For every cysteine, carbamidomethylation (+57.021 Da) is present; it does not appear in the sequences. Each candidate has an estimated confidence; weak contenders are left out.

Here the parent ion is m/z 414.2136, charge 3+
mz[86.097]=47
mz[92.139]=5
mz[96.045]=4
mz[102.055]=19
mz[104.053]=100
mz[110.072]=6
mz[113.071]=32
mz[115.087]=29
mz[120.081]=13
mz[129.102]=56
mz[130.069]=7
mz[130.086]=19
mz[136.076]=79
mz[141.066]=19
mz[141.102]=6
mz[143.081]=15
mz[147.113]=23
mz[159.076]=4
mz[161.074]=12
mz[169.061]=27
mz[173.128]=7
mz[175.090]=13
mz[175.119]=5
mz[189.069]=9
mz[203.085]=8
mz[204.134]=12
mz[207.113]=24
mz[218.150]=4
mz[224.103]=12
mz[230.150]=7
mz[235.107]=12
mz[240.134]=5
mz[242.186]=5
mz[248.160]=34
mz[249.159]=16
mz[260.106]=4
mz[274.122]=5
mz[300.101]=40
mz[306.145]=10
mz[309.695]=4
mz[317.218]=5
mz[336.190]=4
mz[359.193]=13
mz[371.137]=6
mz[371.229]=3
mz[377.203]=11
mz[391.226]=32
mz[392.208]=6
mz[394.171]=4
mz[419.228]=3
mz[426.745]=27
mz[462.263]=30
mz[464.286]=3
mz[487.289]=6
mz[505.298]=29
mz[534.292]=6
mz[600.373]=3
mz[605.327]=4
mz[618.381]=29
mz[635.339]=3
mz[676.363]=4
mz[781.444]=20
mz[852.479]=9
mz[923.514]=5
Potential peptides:
  EGMAAYIKETK - 0.99
Precursor mass error: +1.6 ppm
Backbone bonds with an ion: 8 of 10
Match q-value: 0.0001
Protein match: 3-methyl-2-oxobutanoate hydroxymethyltransferase (panB, C7GCJ1)
Protein positions: 245-255
Neutral mass: 1239.619 Da
Stretches of unproven order: E1-M3
Fragment annotation:
- 86.097: imm. L/I
- 102.055: a1
- 104.053: imm. M
- 115.087: internal AA-CO
- 129.102: y1-H2O
- 130.086: y1-NH3
- 136.076: imm. Y
- 143.081: internal AA
- 147.113: y1
- 159.076: a2
- 161.074: internal GM-CO
- 169.061: b2-H2O
- 175.090: internal MA-CO
- 189.069: internal GM
- 203.085: internal MA
- 207.113: internal AY-CO
- 230.150: y2-H2O
- 235.107: internal AY
- 242.186: internal IK
- 248.160: y2
- 260.106: internal GMA
- 274.122: internal MAA
- 300.101: b3-H2O
- 306.145: internal AAY
- 309.695: y5^2
- 359.193: y3-H2O
- 371.137: b4-H2O
- 371.229: internal IKE
- 377.203: y3
- 391.226: y6^2
- 419.228: internal AAYI
- 426.745: y7^2
- 462.263: y8^2
- 487.289: y4-H2O
- 505.298: y4
- 534.292: internal YIKE
- 600.373: y5-H2O
- 618.381: y5
- 781.444: y6
- 852.479: y7
- 923.514: y8

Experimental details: The sample originates from Roseburia intestinalis L1-82. Sample details: strain: L1-82; genome: PRJNA30005; medium: YCFA with 0.5% glucose; time: mid-exponential phase. Proteolysis: trypsin. Fragmentation by HCD; spectra measured on Q Exactive.